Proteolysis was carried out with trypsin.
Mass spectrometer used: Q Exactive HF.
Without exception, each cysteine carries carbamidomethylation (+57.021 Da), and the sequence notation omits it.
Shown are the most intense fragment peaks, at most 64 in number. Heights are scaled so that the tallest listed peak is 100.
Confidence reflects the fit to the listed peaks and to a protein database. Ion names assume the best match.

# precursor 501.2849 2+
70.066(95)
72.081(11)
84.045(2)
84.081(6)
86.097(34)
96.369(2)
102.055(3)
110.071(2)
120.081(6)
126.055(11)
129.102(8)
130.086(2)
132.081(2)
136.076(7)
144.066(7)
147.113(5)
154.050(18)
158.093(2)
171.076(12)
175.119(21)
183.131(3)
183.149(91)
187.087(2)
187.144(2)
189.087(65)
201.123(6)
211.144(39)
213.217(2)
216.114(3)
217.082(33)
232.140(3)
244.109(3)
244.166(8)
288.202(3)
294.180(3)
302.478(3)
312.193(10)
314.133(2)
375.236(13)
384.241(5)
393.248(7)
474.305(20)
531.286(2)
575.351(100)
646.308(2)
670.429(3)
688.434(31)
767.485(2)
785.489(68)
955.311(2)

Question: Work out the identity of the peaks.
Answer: 70.066: P immonium, 72.081: V immonium, 84.045: E-H2O immonium, 86.097: L/I immonium, 102.055: E immonium, 158.093: y1-NH3, 175.119: y1, 183.149: int(PL-CO), 189.087: a2, 201.123: int(TV), 211.144: int(PL), 217.082: b2, 288.202: y2, 294.180: int(PLT-H2O), 312.193: int(PLT), 314.133: b3, 375.236: y3, 384.241: y7-H2O++, 393.248: y7++, 474.305: y4, 575.351: y5, 670.429: y6-H2O, 688.434: y6, 767.485: y7-H2O, 785.489: y7

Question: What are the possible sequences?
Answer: SEPLTVSIR, confident, 99%

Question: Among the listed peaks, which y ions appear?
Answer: y1, y2, y3, y4, y5, y6 and y7.

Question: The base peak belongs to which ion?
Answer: The peak at m/z 575.351 is assigned to y5, which represents the last 5 residues (TVSIR), charge 1+.

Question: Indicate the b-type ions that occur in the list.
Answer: b2 and b3.

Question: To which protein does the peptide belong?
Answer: Antibiotic biosynthesis monooxygenase (PWF71_15130, A0AAJ6APW4, Microbacterium maritypicum), residues 2 to 10 (other genes whose proteins hold it: 1).